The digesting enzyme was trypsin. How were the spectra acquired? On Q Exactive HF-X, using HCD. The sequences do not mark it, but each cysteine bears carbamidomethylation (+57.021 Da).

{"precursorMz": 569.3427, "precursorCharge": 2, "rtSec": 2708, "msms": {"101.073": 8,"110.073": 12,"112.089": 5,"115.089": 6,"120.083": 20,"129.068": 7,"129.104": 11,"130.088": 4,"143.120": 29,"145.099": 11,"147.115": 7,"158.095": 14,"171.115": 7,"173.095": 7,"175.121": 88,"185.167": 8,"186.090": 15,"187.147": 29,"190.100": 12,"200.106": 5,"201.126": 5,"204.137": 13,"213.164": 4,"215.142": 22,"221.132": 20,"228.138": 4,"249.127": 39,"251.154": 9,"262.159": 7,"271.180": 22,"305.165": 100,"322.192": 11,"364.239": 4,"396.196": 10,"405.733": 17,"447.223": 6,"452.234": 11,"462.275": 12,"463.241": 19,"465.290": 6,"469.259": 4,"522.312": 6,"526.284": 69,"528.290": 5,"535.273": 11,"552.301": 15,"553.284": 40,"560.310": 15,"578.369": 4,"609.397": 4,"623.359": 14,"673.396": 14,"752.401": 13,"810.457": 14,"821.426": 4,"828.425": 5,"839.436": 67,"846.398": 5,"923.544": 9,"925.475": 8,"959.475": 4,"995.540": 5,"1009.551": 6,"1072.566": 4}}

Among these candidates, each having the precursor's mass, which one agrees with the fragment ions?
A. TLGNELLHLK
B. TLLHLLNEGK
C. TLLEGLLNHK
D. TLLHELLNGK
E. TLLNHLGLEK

(B)

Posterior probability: 99%
Explained peaks:
  147.12 y1 +K
  204.14 y2 +G
  447.22 y4 +NE
  560.31 y5 +L
  673.40 y6 +L
  810.46 y7 +H
  405.73 y7²⁺
  923.54 y8 +L
  462.28 y8²⁺
  215.14 b2 +TL
  465.29 b4 +LH
  578.37 b5 +L
  129.10 y1-H2O
  130.09 y1-NH3
  187.15 a2
  110.07 immonium H